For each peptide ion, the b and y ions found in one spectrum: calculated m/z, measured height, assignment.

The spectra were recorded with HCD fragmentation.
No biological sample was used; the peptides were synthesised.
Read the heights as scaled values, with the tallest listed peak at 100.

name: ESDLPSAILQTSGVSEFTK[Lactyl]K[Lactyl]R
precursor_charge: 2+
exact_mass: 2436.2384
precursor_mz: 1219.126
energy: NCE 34
mz: [175.119,217.082,332.109,375.235,445.193,575.351,676.399,700.315,813.399,823.467,952.510,1039.542,1138.610,1195.632,1282.664,1383.711,1511.770,1624.854,1737.938,1808.975,1993.060]
ab: [45.3,5.9,36.2,13.8,10.6,12.9,12.9,21.4,14.5,26.6,11.4,45.3,9.7,44.5,77.2,83.7,65.7,100.0,25.3,7.7,18.2]
ann: ["y1","b2","b3","y2","b4","y3","y4","b7","b8","y5","y6","y7","y8","y9","y10","y11","y12","y13","y14","y15","y17"]

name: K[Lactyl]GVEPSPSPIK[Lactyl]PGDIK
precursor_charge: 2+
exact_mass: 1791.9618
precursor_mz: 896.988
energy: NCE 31
mz: [147.113,258.145,260.197,357.213,432.245,476.243,486.256,513.795,529.298,583.309,605.838,729.414,854.425,939.551,951.478,1064.562,1123.636,1210.668,1264.678,1307.721,1418.753,1436.763,1533.780,1535.832]
ab: [30.4,36.5,25.7,100.0,3.1,3.4,32.5,1.8,72.3,2.4,2.3,19.4,7.2,11.0,2.0,11.2,7.6,8.6,0.4,60.6,8.5,4.3,1.0,1.5]
ann: ["y1","b2","y2","b3","y4","b9 2+","b4","y9 2+","y5","b5","y11 2+","y6","b8","y8","b9","b10","y10","y11","b11","y12","b13","y13","b14","y14"]

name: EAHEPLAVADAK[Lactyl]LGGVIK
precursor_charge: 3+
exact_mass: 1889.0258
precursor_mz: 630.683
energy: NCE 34
mz: [147.113,201.087,260.197,338.146,359.265,393.758,416.287,424.219,429.276,467.188,473.308,564.241,586.392,677.325,748.362,786.508,847.431,857.545,918.468,972.572,1033.495,1043.609,1104.532,1142.678,1304.648]
ab: [36.2,8.0,24.5,22.0,4.8,5.4,10.7,6.9,4.6,48.0,62.2,8.4,75.0,20.6,100.0,43.1,43.7,35.6,5.3,53.3,12.7,39.0,20.0,4.3,4.0]
ann: ["y1","b2","y2","b3","y3","y7 2+","y4","b8 2+","y8 2+","b4","y5","b5","y6","b6","b7","y7","b8","y8","b9","y9","b10","y10","b11","y11","b12"]

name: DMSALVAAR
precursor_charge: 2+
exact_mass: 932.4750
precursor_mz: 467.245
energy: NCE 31
mz: [175.119,246.156,247.075,265.176,317.193,334.107,405.144,416.262,518.228,529.346,600.383,687.415,688.333,759.371,818.455]
ab: [32.9,6.7,18.7,1.9,24.8,9.4,3.3,48.0,5.5,41.6,26.5,100.0,3.2,2.4,0.4]
ann: ["y1","y2","b2","y5 2+","y3","b3","b4","y4","b5","y5","y6","y7","b7","b8","y8"]

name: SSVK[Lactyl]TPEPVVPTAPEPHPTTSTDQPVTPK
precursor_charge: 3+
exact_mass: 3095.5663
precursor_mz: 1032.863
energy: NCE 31
mz: [147.113,244.166,274.140,288.155,345.213,401.203,444.282,449.729,474.256,541.334,575.304,669.393,672.356,704.857,753.383,801.399,866.431,901.950,1001.000,1012.520,1050.534,1073.547,1096.589,1148.595,1261.642,1271.648,1312.166,1505.759,1731.855,1802.892]
ab: [5.6,12.5,2.3,2.5,8.0,0.5,0.5,1.7,21.9,8.9,29.4,9.1,3.6,1.4,8.2,0.5,14.6,4.8,70.4,3.2,11.0,2.1,1.2,55.3,100.0,6.0,14.8,8.5,10.3,4.3]
ann: ["y1","y2","b3","b5 2+","y3","b7 2+","y4","b8 2+","b4","y5","b5","y6","b6","y13 2+","y14 2+","b7","y16 2+","y17 2+","y19 2+","b19 2+","y20 2+","y10","b10","y22 2+","y24 2+","y12","y25 2+","y14","y16","y17"]

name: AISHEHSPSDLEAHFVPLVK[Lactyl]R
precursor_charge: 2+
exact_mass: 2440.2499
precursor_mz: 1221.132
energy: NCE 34
mz: [175.119,375.235,409.219,474.303,538.262,675.321,684.440,762.353,783.509,840.459,883.975,930.577,952.505,1061.465,1067.636,1085.556,1129.072,1138.673,1267.716,1374.628,1380.800,1679.911,1757.824,1766.944,1904.002]
ab: [24.5,13.0,25.1,8.8,48.5,35.7,96.5,62.6,27.8,15.1,8.8,22.3,17.5,23.5,25.1,11.8,20.1,36.2,18.3,20.4,34.4,100.0,12.9,49.3,22.7]
ann: ["y1","y2","b4","y3","b5","b6","y5","b7","y6","y14 2+","y15 2+","y7","y16 2+","b10","y8","y18 2+","y19 2+","y9","y10","b13","y11","y14","b16","y15","y16"]

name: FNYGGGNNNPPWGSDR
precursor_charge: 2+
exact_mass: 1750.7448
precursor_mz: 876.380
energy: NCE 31
mz: [175.119,262.119,290.146,377.178,425.182,434.199,482.203,539.225,596.246,620.279,710.289,717.331,745.824,814.384,824.332,928.427,938.375,1042.470,1213.534,1270.556,1327.577,1490.641]
ab: [43.8,40.8,3.5,12.7,4.9,21.7,1.3,2.2,2.0,8.3,4.2,26.5,3.3,100.0,1.1,7.2,3.4,6.1,0.6,5.9,11.5,2.7]
ann: ["y1","b2","y2","y3","b3","y4","b4","b5","b6","y5","b7","y6","y14 2+","y7","b8","y8","b9","y9","y11","y12","y13","y14"]

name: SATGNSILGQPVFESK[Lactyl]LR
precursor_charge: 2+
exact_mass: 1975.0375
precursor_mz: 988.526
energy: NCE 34
mz: [159.076,175.119,260.124,288.203,518.221,575.351,631.305,851.462,1047.583,1175.642,1232.663,1345.747,1458.832,1545.864]
ab: [6.0,46.9,4.5,11.2,4.3,16.7,3.9,13.2,100.0,15.9,68.3,54.6,10.4,9.5]
ann: ["b2","y1","b3","y2","b6","y4","b7","y6","y8","y9","y10","y11","y12","y13"]

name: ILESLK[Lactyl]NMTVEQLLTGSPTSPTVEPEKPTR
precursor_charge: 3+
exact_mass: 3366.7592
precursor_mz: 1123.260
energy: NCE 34
mz: [175.119,227.175,356.218,373.219,443.250,478.264,501.314,556.334,577.314,620.830,727.410,1019.544,1153.621,1240.653,1306.665,1438.754,1582.807,1683.855]
ab: [73.6,50.5,24.2,19.4,31.0,15.8,29.2,14.6,16.8,22.2,72.5,18.9,71.9,21.0,26.5,100.0,57.1,31.4]
ann: ["y1","b2","b3","y3","b4","y8 2+","y4","b5","y10 2+","y11 2+","y6","y19 2+","y10","y11","y24 2+","y13","y15","y16"]

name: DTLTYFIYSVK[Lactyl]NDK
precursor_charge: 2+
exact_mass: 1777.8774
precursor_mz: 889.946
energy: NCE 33
mz: [147.113,217.082,262.140,330.166,376.183,431.214,576.299,594.277,675.367,762.399,925.463,1017.493,1038.547,1185.615,1348.678,1449.726]
ab: [34.1,38.3,13.5,20.8,44.1,29.9,65.1,6.9,29.6,50.7,100.0,7.2,48.2,66.8,25.6,23.3]
ann: ["y1","b2","y2","b3","y3","b4","y4","b5","y5","y6","y7","b8","y8","y9","y10","y11"]

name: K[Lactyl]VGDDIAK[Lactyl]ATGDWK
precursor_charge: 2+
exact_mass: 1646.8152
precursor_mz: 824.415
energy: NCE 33
mz: [147.113,300.192,333.192,357.213,448.219,472.240,505.241,587.267,606.288,677.325,700.351,771.388,877.441,948.479,971.504,1061.563,1176.589,1291.616,1315.638,1348.638,1447.706]
ab: [13.3,29.5,39.7,10.4,5.5,13.3,21.1,9.0,34.8,52.7,3.0,3.4,26.0,45.1,1.9,15.4,18.2,11.7,1.9,100.0,16.4]
ann: ["y1","b2","y2","b3","y3","b4","y4","b5","y5","y6","b6","b7","y7","y8","b8","y9","y10","y11","b12","y12","y13"]